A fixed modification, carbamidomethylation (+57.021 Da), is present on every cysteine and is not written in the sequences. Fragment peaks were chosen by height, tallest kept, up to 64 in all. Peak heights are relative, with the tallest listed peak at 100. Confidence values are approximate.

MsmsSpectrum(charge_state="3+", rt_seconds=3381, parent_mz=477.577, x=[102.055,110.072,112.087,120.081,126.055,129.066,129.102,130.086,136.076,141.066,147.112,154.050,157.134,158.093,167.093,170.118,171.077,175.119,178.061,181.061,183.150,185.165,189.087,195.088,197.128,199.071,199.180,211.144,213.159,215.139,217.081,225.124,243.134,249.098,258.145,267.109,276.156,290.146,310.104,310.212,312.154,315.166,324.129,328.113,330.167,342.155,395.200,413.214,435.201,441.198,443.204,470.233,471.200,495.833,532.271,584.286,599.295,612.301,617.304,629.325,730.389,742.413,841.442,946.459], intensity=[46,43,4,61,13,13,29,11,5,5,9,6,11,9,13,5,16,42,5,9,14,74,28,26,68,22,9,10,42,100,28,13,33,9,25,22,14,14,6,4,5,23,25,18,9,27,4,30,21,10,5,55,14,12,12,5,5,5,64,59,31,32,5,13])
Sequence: ELIESELFGHEK
Conf.: firm, 99%
Elemental formula: C64H99N15O22
Monoisotopic mass: 1429.7089 Da
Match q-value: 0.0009
Measured neutral mass: 1429.709 Da
Peaks accounted for: 147.112 (y1+) | 276.156 (y2+) | 413.214 (y3+) | 470.233 (y4+) | 617.304 (y5+) | 730.389 (y6+) | 946.459 (y8+) | 243.134 (b2+) | 129.102 (y1-H2O+) | 130.086 (y1-NH3+) | 258.145 (y2-H2O+) | 395.200 (y3-H2O+) | 599.295 (y5-H2O+) | 225.124 (b2-H2O+) | 102.055 (a1+) | 215.139 (a2+) | 312.154 (IES-H2O internal) | 324.129 (GHE internal) | 330.167 (IES internal) | 342.155 (FGH internal) | 471.200 (FGHE internal) | 110.072 (Imm-H) | 120.081 (Imm-F)

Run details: Sample origin: Hyphomicrobium sp. MC8b. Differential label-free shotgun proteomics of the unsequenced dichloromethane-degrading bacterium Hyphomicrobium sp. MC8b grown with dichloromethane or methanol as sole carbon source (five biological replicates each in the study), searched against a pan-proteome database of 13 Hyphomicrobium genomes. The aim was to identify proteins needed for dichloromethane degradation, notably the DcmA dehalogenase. Cell pellets lysed in LDS buffer with bead beating; short SDS-PAGE, single gel band in-gel trypsin digestion; nanoLC C18 90-min gradient on Q Exactive HF, Top20 data-dependent HCD, label-free quantification. Digestion enzyme: trypsin. Measurements were performed with Q Exactive HF as the instrument.